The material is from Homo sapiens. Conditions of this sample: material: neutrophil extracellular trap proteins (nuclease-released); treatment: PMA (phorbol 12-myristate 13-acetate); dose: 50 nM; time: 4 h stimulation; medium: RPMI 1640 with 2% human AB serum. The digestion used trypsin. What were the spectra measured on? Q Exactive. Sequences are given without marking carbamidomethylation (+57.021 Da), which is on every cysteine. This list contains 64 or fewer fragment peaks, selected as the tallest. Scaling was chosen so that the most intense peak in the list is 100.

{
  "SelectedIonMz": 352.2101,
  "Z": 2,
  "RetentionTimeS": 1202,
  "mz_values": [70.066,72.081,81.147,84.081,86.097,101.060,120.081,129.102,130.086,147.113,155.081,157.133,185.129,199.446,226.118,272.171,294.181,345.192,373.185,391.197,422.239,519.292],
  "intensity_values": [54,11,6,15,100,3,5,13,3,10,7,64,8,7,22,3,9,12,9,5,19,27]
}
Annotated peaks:
mz,ion
147.113,y1 +K
294.181,y2 +F
422.239,y4 +GA
519.292,y5 +P
185.129,b2 +AL
129.102,y1-18
130.086,y1-17
157.133,a2
155.081,internal PG
226.118,internal PGA
373.185,internal PGAF
70.066,imm(P)
84.081,imm(K-17)
86.097,imm(L/I)
120.081,imm(F)
Potential peptides:
1. ALPGAFK | 95%
PTMs: none
Error: -1.2 ppm
Intensity explained: 89%
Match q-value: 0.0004
Protein: Myosin-9 (MYH9, P35579)
Specificity: one end was not made by the enzyme